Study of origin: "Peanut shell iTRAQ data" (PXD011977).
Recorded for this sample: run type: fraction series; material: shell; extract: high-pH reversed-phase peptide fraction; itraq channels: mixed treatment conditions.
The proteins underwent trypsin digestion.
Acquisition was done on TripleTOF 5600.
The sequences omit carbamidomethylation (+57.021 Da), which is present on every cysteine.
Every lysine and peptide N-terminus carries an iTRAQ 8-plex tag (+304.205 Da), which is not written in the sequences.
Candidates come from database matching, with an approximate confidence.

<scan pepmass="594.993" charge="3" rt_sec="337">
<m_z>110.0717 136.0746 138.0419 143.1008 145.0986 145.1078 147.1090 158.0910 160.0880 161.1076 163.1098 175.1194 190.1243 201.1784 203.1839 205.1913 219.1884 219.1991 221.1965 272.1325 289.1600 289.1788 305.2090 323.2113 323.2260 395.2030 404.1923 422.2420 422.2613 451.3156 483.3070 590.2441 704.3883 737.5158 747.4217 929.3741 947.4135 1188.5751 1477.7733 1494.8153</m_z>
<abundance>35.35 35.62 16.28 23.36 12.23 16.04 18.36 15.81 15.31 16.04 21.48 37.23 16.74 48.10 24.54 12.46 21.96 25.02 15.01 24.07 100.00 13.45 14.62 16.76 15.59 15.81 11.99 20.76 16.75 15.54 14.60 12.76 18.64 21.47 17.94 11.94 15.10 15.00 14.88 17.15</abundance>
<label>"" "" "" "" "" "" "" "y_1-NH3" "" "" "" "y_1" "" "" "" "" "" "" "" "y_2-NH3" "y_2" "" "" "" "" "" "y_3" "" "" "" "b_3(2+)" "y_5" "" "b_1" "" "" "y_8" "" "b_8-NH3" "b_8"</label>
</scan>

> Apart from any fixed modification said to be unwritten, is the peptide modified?
Yes. Reportable: deamidation on N8.

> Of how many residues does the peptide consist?
A total of 10 residues.

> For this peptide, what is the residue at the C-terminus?
Arginine (R).

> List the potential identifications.
KVEVEGEN[+0.9840]NR (0.95)

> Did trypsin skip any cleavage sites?
After K1; 1 in total.